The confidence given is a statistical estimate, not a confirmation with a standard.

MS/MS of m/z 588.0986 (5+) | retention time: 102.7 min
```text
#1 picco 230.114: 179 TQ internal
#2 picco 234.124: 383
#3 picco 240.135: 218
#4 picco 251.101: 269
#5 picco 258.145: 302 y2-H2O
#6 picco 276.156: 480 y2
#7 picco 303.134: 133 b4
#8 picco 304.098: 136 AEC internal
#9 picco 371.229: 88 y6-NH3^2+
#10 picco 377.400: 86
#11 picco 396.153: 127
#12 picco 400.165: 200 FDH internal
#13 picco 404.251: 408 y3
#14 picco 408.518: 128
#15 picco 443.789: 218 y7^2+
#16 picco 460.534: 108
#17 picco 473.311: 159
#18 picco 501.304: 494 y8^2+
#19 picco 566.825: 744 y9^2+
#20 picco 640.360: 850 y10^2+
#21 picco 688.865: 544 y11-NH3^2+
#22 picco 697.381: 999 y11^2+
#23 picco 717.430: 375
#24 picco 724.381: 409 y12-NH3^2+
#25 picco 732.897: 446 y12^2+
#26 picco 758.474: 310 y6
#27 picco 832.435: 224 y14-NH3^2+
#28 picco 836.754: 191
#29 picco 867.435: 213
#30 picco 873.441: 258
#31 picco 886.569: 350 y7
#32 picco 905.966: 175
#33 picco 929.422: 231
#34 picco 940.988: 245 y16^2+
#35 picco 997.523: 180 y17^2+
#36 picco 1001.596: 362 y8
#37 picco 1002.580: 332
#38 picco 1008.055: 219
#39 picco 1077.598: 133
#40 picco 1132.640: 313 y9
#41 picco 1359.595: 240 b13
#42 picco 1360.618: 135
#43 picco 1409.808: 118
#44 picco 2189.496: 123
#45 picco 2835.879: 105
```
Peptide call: GSGTQLFDHIAECLANFMDKLQIKEK, 99%
Precursor mass error: -0.2 ppm
Explained intensity: 68%
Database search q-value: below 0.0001
Protein: Hexokinase-2 (Hk2, O08528)
Order taken from the database: G1-T4, Q5-H9, A11-C13, L21-I23, E25-K26

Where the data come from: Taxon: Mus musculus. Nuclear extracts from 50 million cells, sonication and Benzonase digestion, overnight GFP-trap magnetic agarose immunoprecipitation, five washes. The sample: material: nuclear extract; extract: GFP-trap immunoprecipitate. Cleavage enzyme: trypsin. MS2 spectra: HCD, acquired on Q Exactive HF-X.